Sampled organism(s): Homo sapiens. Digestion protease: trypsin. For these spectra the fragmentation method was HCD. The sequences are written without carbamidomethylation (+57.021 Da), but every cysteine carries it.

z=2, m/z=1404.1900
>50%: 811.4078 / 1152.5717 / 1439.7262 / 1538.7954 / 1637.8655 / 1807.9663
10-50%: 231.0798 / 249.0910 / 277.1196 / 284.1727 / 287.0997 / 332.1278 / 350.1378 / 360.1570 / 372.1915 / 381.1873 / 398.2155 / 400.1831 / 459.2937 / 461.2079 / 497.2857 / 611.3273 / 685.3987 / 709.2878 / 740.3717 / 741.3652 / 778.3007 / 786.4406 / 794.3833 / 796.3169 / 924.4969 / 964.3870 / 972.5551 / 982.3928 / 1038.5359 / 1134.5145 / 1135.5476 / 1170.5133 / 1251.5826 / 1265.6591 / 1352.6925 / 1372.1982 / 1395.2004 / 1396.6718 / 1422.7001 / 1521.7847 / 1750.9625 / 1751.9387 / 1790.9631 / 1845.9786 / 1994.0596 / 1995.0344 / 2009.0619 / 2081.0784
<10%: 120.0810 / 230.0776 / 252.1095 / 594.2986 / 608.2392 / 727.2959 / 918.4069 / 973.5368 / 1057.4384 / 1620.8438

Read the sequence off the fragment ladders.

Since the precursor at m/z 1404.1900 has charge 2+, its neutral mass is 2806.365 Da.

Start at 19.018 (water plus a proton) and follow the y series from the C-terminus:
y2 284.1727: +265.1549 = maybe H + K; order not shown
y3 398.2155: +114.0428 = N
y4 497.2857: +99.0702 = V
y5 611.3273: +114.0416 = N
y6 740.3717: +129.0444 = E
y7 811.4078: +71.0361 = A
y8 924.4969: +113.0891 = L/I
y9 1038.5359: +114.0390 = N
y10 1152.5717: +114.0358 = N
y11 1265.6591: +113.0874 = L/I
y12 1352.6925: +87.0334 = S
y13 1439.7262: +87.0337 = S
y14 1538.7954: +99.0692 = V
y15 1637.8655: +99.0701 = V
y16 1750.9625: +113.0970 = L/I
y17 1807.9663: +57.0038 = G
y18 1994.0596: +186.0933 = W
y19 2081.0784: +87.0188 = S
From the final y ion to the full peptide (MH+): 726.29 = an unassigned stretch

Starting from a proton (1.007), the b series reads from the N-terminus:
b2 277.1196: +276.1123 = maybe E + F; order not shown
b(n) 727.2959: +450.1763 = an unassigned stretch
b(n) 1057.4384: +330.1425 = an unassigned stretch
b(n) 1170.5133: +113.0749 = L/I

Together the steps give [276.1123 Da][450.1763 Da]SWGLVVSSLNNLAENVN[265.1549 Da], with each open stretch written as its mass. Each L may be isoleucine.

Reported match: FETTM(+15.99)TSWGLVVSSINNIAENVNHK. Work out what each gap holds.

FE accounts for the 276.1123 gap (calc. 276.111).
TTM(+15.99)T accounts for the 450.1763 gap (calc. 450.178).
HK accounts for the 265.1549 gap (calc. 265.154).
The whole peptide comes to 2806.360 Da, against 2806.365 measured.

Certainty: firm
Peak assignments: y13 1439.7262 | y14 1538.7954 | y7 811.4078 | y15 1637.8655 | y10 1152.5717 | y17 1807.9663 | y5 611.3273 | y12 1352.6925 | y3 398.2155 | y6 740.3717 | precursor-CH4SO(2+) 1372.1982 | y14-NH3 1521.7847 | y11 1265.6591 | y9 1038.5359 | y13-NH3 1422.7001 | int. TM(+15.99) 249.0910 | y2 284.1727 | precursor-H2O(2+) 1395.2004 | y8 924.4969 | y10-NH3 1135.5476 | b6-H2O 709.2878 | y18 1994.0596 | b7-H2O 796.3169 | b8-H2O 982.3928 | int. TTM(+15.99)-H2O 332.1278 | y17-NH3 1790.9631 | b2 277.1196 | b10 1170.5133 | y7-NH3 794.3833 | y4 497.2857 | b11-H2O 1251.5826 | int. TM(+15.99)-H2O 231.0798 | y3-NH3 381.1873 | b4-H2O 461.2079 | b3-H2O 360.1570 | int. TTM(+15.99) 350.1378 | y16 1750.9625 | y19 2081.0784 | immonium F 120.0810 | y15-NH3 1620.8438 | b6 727.2959 | int. NH 252.1095 | b9 1057.4384 | y5-NH3 594.2986 | b5-H2O 608.2392